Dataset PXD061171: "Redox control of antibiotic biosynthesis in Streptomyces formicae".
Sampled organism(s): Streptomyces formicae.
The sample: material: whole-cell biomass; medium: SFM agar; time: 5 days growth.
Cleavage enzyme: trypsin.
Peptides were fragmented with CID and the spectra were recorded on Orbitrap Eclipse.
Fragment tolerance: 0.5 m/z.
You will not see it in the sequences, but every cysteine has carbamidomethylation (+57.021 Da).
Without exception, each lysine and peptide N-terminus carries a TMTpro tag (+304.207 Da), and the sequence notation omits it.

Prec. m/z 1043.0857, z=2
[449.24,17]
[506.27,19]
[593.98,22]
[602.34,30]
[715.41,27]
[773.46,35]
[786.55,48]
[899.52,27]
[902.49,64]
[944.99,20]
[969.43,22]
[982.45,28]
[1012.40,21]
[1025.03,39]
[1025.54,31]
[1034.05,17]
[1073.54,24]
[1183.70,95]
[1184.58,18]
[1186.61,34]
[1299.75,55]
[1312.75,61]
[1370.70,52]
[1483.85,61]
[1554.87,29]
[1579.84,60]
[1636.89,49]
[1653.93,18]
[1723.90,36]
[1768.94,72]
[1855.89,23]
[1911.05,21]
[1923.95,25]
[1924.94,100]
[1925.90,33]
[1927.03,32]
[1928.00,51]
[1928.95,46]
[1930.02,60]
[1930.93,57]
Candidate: GSGPGLEGNLLALAVDAAR
Match confidence: almost certain, 99%
Alternatives: none close
Modifications: only the fixed ones
Theoretical neutral mass: 2084.1551 Da
Error: +0.9 ppm
Share of listed intensity explained: 61%
Bonds covered: 14 of 18
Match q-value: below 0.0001
Protein: methylmalonyl-CoA mutase (KY5_0406, A0A291Q1Q7)
Neutral mass: 2084.157 Da
Marked peaks:
* 449.24 = b2+
* 506.27 = b3+
* 602.34 = y6+
* 715.41 = y7+
* 773.46 = b6+
* 786.55 = y8+
* 899.52 = y9+
* 902.49 = b7+
* 1034.05 = precursor-H2O++
* 1073.54 = b9+
* 1183.70 = y12+
* 1184.58 = y12+ 13C
* 1186.61 = b10+
* 1299.75 = b11+
* 1312.75 = y13+
* 1370.70 = b12+
* 1483.85 = b13+
* 1554.87 = b14+
* 1579.84 = y16+
* 1636.89 = y17+
* 1653.93 = b15+
* 1723.90 = y18+
* 1768.94 = b16+
* 1911.05 = b18+